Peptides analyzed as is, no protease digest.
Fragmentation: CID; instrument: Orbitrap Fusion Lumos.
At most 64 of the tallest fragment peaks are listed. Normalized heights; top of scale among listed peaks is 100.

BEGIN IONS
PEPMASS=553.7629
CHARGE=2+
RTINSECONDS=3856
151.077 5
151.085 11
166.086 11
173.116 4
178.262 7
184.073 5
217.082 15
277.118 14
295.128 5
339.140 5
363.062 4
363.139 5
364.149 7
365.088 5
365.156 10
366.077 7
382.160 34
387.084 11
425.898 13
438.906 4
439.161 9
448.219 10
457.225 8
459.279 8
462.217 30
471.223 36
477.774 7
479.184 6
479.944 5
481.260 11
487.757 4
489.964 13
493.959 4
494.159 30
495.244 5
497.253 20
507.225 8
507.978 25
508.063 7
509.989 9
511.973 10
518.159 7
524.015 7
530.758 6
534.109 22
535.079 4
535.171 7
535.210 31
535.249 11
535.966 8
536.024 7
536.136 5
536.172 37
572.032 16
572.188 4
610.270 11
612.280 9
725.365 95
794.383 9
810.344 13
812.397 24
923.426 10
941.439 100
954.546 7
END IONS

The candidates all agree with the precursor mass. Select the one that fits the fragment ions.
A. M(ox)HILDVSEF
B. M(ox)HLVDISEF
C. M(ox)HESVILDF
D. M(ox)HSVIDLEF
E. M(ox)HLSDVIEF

B fits best. Count the b and y ions that match: 7 for A, 11 for B, 3 for C, 5 for D and 5 for E.

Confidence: 98%
Fragment annotation: 166.09 [y(1)]; 217.08 [int(SE)]; 277.12 [y(2)-H2O]; 295.13 [y(2)]; 364.15 [y(3)-H2O]; 382.16 [y(3)]; 462.22 [b(8)-H2O++]; 471.22 [b(8)++]; 495.24 [y(4)]; 497.25 [b(4)]; 610.27 [y(5)]; 612.28 [b(5)]; 725.37 [b(6)]; 794.38 [b(7)-H2O]; 812.40 [b(7)]; 923.43 [b(8)-H2O]; 941.44 [b(8)]